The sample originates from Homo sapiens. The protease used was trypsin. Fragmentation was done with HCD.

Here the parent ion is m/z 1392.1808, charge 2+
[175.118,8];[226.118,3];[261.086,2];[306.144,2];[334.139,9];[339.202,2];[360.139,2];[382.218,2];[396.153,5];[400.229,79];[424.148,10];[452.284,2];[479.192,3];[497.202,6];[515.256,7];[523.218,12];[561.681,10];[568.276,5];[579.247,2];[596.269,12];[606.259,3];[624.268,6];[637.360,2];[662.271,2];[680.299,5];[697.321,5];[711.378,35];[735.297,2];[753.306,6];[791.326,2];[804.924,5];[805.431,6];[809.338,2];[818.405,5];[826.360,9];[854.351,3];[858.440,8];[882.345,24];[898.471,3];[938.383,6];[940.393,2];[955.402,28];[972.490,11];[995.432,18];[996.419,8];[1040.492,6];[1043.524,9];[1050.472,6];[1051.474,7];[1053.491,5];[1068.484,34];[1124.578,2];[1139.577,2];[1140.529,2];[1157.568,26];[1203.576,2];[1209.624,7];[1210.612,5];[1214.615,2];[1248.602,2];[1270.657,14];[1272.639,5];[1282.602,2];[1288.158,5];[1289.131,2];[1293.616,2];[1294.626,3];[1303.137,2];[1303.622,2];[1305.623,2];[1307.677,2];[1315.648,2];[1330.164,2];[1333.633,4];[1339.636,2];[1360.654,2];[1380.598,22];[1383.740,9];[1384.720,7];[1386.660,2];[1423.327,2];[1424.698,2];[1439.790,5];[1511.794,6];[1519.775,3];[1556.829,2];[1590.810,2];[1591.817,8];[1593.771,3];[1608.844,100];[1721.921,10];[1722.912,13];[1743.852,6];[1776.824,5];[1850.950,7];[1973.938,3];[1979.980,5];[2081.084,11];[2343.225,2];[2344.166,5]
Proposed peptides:
* [Carbamyl]-M[Oxidation]YSYVTEELPQLINANFPVDPQR - highly likely, 90%
Molecular formula: C124H187N31O40S; Calculated mass: 2782.3272 Da; Mass error: +7.1 ppm; Intensity explained: 49%
Explained peaks: 175.118 y1, 226.118 int. PQ, 339.202 int. LPQ, 360.139 int. TEE, 382.218 y3-18, 400.229 y3, 452.284 int. LPQL, 515.256 y4, 711.378 y6, 804.924 y14^2, 805.431 y14^2 isotope, 858.440 y7, 972.490 y8, 1043.524 y9, 1140.529 y10-17, 1157.568 y10, 1270.657 y11, 1288.158 y22-18^2, 1383.740 y12, 1511.794 y13, 1591.817 y14-17, 1608.844 y14, 1721.921 y15, 1722.912 y15 isotope, 1850.950 y16, 2081.084 y18, 2343.225 y20